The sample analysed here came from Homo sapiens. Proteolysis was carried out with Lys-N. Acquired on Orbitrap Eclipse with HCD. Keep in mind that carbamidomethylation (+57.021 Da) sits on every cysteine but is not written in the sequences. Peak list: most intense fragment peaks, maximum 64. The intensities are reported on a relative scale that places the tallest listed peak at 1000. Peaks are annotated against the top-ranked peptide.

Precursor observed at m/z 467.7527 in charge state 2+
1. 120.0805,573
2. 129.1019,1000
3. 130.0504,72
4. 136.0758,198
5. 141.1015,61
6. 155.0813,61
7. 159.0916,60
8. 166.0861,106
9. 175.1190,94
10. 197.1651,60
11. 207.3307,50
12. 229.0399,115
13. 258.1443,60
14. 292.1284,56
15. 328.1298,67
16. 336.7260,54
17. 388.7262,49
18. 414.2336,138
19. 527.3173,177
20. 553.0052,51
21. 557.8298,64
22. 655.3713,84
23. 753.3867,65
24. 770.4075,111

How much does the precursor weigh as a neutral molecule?
933.491 Da, i.e. (m/z − 1.00728) × 2.

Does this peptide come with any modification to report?
No modifications to list.

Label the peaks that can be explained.
imm F = 120.08 | y1 = 166.09 | b2 = 258.14 | b4 = 414.23 | b5 = 527.32 | b6 = 655.37

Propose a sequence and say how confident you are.
KEGVIQNF
Reliability: 99%

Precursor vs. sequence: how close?
Error -1.2 ppm vs. calculated m/z 467.7533.

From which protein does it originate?
Afadin (AFDN, P55196), residues 150 to 157.

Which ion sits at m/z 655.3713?
Peak m/z 655.3713 -> b6: the first 6 residues (KEGVIQ), charge 1+.